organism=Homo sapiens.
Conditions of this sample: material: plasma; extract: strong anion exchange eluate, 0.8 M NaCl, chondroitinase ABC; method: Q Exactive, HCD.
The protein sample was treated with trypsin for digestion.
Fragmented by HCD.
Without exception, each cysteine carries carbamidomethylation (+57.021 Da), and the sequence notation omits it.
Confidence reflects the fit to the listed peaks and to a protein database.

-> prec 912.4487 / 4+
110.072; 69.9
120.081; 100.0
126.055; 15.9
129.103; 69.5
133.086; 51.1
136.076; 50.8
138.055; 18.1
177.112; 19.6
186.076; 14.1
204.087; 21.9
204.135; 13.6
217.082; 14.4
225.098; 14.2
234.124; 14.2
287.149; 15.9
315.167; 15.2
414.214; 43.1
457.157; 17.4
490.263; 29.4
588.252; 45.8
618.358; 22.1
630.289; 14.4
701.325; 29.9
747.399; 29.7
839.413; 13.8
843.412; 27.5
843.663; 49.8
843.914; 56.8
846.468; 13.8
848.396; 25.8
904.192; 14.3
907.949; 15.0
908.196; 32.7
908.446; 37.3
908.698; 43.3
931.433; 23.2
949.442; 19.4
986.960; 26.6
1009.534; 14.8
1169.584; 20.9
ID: LYHSEAFTVNFGDTEEAKKQINDYVEKGTQGK
Match confidence: fairly high
Modifications: none | Explained intensity: 76% | Cleavages seen: 13 of 31 | Neutral mass: 3645.766 Da | Order not fixed by the main ion series: L1-Y2, S4-E5, V9-F11, G12-D23, G28-Q30, G31-K32
Ions assigned:
110.072,imm H
120.081,imm F
129.103,y1-18
136.076,imm Y
204.135,y2
217.082,int(SE)
225.098,int(HS)
315.167,y3-17
414.214,b3
490.263,y5
618.358,y6
630.289,b5
701.325,b6
747.399,y7
843.412,y30^4
843.663,y30^4 iso1
843.914,y30^4 iso2
846.468,y8
848.396,b7
907.949,precursor-18^4
908.196,precursor-17^4
908.446,precursor-17^4 iso1
908.698,precursor-17^4 iso2
931.433,b8-18
949.442,b8
1009.534,y9
1169.584,y21^2